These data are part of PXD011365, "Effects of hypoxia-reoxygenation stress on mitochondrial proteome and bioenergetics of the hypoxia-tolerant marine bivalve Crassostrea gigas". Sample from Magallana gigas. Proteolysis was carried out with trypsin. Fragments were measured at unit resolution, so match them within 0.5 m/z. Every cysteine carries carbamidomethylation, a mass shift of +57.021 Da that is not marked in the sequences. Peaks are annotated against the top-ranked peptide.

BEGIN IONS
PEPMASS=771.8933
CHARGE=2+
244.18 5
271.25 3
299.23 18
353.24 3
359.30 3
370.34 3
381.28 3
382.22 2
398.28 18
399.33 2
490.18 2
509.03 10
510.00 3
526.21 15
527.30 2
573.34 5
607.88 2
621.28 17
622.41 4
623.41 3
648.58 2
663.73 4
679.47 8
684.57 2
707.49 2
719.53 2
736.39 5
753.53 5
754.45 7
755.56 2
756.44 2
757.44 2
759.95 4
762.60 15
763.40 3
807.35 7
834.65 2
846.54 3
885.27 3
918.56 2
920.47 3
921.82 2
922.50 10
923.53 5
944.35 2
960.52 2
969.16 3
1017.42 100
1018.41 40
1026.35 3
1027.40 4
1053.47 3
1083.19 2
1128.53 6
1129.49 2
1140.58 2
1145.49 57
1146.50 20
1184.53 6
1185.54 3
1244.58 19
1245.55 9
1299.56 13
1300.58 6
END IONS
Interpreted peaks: 244.18: y2, 271.25: a3, 299.23: b3, 359.30: y3, 381.28: b4-NH3, 398.28: b4, 399.33: b4 isotope, 490.18: y4, 509.03: y8^2+, 526.21: b5, 527.30: b5 isotope, 573.34: y9^2+, 621.28: y5, 622.41: y5 isotope, 679.47: y11^2+, 736.39: b7, 762.60: precursor-H2O^2+, 807.35: y6, 920.47: y7, 922.50: b8, 923.53: b8 isotope, 1017.42: y8, 1018.41: y8 isotope, 1053.47: b9, 1128.53: y9-NH3, 1129.49: y9-NH3 isotope, 1145.49: y9, 1146.50: y9 isotope, 1184.53: b10, 1185.54: b10 isotope, 1244.58: y10, 1245.55: y10 isotope, 1299.56: b11, 1300.58: b11 isotope
Candidates, best first: {"ANIVQPLWMMDPK": 0.99}
Elemental formula: C70H111N17O18S2; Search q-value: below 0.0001; Measured neutral mass: 1541.772 Da; Residues whose order the peaks leave open: A1-N2, P12-K13